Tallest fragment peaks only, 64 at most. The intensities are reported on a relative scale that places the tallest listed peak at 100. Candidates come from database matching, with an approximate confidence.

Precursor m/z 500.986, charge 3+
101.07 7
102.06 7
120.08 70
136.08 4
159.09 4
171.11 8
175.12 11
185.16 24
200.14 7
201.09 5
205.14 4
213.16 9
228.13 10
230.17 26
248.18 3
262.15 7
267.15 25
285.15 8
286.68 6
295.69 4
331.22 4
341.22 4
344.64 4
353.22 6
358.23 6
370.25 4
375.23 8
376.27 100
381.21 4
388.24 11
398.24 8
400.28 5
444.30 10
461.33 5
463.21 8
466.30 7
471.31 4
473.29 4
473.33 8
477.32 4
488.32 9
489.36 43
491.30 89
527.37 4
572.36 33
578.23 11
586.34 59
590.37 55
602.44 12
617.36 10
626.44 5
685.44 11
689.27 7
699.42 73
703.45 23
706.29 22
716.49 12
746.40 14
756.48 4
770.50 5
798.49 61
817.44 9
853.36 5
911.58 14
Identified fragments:
376.27,y1
491.30,y2
590.37,y3
295.69,y3++
703.45,y4
572.36,y8++
358.23,b1
471.31,b2
586.34,b3
699.42,b4
798.49,b5
911.58,b6
473.29,y2-H2O
286.68,y3-H2O++
685.44,y4-H2O
770.50,a5
185.16,internal LV-CO
213.16,internal LV
101.07,Imm-Q
230.17,tag ion
Call: (+229.16)-QLDLVLVDK(+229.16) 99%
Mods: a TMT 6/10/11-plex tag on the N-terminus and a TMT 6/10/11-plex tag on K9; Elemental formula: C63[13C]8H123N13[15N]2O19; Explained intensity: 58%; Cleavages seen: 8 of 8; From protein: HD domain-containing protein (DQK91_01955, A0A6P1ZQ63); Position in protein: 90-98; Protein's organism: Oceanidesulfovibrio marinus; Observed mass: 1499.936 Da; Order not fixed by the main ion series: none

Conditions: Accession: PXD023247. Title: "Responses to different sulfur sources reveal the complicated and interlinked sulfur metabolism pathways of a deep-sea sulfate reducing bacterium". Source organism: Oceanidesulfovibrio marinus. Experimental condition: run type: fraction series; strain: CS1; material: cells. The digestion used trypsin. The fragmentation method was HCD, and the measurements were made on Q Exactive Plus.